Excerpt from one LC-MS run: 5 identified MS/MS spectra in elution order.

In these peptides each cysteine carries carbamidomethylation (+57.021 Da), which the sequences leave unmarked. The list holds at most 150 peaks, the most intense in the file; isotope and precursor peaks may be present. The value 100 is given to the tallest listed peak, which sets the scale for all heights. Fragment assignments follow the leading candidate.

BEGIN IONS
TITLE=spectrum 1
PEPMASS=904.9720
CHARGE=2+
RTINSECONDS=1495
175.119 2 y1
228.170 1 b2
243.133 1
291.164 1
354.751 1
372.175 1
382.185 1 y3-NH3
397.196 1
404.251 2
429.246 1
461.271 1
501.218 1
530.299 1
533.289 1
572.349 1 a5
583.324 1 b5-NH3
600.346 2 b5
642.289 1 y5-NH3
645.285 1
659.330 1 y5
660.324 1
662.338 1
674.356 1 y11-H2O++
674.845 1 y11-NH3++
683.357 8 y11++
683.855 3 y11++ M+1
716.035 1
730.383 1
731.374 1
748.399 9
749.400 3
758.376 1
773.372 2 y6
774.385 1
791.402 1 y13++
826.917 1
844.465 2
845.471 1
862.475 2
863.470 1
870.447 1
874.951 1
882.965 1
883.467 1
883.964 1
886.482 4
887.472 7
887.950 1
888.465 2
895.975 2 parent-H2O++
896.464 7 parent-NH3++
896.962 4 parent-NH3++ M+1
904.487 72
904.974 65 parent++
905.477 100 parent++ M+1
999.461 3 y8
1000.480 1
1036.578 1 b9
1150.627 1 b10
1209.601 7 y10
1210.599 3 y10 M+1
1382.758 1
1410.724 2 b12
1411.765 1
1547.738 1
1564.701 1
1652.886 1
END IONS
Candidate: VKTDRPLPENPYHSR, 0.99
Protein: NADH dehydrogenase [ubiquinone] 1 alpha subcomplex subunit 8 (NDUFA8, P51970); Protein's organism: Homo sapiens

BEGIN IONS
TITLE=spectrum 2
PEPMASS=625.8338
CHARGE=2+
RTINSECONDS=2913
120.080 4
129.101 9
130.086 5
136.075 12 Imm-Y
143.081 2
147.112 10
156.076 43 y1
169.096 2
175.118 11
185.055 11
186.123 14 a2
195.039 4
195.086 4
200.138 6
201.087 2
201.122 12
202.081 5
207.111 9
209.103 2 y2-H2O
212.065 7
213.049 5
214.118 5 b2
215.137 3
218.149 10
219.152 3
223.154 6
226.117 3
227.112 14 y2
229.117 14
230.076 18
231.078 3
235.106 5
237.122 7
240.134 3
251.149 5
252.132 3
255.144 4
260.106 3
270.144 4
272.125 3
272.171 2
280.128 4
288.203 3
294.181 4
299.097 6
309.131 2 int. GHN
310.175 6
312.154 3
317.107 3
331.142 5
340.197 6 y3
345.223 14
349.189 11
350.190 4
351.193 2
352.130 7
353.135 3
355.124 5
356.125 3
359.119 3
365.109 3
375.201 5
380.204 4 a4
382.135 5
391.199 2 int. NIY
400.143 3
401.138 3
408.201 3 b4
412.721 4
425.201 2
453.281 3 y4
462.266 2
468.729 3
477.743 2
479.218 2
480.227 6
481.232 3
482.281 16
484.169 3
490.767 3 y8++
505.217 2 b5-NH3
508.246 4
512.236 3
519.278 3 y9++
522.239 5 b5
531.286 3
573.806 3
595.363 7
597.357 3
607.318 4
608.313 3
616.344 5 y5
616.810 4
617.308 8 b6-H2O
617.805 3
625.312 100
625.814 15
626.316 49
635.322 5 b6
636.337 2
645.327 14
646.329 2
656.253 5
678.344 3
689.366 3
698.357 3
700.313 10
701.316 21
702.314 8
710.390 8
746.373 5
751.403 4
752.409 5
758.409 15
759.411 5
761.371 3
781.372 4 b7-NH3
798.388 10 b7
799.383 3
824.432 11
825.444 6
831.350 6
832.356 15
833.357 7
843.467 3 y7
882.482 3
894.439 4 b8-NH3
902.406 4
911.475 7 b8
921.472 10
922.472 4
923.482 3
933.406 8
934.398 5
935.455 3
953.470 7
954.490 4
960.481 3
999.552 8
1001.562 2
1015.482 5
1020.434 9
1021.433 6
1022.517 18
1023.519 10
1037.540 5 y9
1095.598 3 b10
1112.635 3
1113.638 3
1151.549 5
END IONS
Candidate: NVGHNIYILAH, 0.99
Protein: Inositol 1,4,5-trisphosphate-gated calcium channel ITPR1 (ITPR1, Q14643); Protein's organism: Homo sapiens

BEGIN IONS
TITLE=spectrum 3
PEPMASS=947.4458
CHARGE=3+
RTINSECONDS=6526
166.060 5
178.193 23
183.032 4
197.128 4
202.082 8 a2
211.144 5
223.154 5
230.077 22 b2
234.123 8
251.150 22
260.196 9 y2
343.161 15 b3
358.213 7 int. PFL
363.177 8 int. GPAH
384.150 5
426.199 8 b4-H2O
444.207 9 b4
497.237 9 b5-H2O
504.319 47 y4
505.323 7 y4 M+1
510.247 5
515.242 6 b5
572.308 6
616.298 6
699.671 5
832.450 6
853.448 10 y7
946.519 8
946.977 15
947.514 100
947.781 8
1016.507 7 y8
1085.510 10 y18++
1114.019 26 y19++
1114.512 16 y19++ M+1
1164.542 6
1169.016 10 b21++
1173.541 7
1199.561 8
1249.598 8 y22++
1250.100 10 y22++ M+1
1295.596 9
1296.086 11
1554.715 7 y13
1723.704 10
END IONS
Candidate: NDITAVGPAHFYATNDHYFSDPFLK, 0.90
Protein: Serum paraoxonase/arylesterase 2 (PON2, Q15165); Protein's organism: Homo sapiens

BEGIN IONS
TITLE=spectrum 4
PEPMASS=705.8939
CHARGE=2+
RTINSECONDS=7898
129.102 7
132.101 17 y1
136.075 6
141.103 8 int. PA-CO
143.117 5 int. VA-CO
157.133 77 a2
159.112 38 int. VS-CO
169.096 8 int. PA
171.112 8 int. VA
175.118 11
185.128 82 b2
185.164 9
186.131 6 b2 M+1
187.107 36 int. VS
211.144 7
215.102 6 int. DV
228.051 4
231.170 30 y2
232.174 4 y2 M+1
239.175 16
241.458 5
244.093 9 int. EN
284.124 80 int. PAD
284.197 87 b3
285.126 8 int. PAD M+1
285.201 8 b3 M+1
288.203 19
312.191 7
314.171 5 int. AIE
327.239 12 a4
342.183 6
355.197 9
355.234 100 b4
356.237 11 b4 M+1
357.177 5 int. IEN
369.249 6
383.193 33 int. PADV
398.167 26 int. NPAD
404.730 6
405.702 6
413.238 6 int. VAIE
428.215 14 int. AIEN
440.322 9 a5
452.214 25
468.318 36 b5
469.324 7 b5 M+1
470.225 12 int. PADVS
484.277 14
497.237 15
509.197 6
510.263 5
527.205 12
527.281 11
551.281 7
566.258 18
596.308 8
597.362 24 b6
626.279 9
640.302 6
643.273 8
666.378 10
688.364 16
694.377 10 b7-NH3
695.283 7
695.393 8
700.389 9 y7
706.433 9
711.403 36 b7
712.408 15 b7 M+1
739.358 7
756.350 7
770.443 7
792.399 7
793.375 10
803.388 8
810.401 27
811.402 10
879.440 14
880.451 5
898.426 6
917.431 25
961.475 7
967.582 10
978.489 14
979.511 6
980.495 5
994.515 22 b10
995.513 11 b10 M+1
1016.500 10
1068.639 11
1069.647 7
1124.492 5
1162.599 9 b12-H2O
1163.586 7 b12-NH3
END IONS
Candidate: AIVAIENPADVSVI, 0.99

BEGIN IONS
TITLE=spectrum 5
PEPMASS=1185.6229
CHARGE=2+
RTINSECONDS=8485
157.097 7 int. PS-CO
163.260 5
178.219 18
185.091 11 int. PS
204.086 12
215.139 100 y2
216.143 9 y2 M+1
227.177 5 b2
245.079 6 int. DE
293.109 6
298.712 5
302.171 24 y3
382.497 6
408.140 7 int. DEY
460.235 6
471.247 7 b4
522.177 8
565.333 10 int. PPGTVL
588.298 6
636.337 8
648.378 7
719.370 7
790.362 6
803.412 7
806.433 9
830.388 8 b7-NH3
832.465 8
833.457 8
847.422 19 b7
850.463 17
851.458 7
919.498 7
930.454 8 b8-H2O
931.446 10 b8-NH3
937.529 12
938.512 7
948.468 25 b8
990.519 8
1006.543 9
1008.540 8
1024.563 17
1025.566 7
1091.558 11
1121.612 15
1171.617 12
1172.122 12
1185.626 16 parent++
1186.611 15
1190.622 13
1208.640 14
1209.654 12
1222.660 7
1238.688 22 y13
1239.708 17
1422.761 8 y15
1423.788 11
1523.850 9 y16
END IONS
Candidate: LLDEYNVTPSPPGTVLTSALSPV, 0.90
Protein: Neurogenic locus notch homolog protein 2 (NOTCH2, Q04721); Protein's organism: Homo sapiens

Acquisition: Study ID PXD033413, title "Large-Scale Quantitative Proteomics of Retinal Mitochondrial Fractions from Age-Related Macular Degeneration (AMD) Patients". The sample was prepared from Homo sapiens. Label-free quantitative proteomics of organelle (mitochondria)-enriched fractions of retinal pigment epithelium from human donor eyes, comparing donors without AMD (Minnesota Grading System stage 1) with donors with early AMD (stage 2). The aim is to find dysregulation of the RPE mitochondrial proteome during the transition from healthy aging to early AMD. Recorded for this sample: material: retinal pigment epithelium, organelle-enriched fraction; clinical group: early AMD (Minnesota Grading System stage 2). Proteolytic enzyme: trypsin. The data come from Orbitrap Fusion Lumos.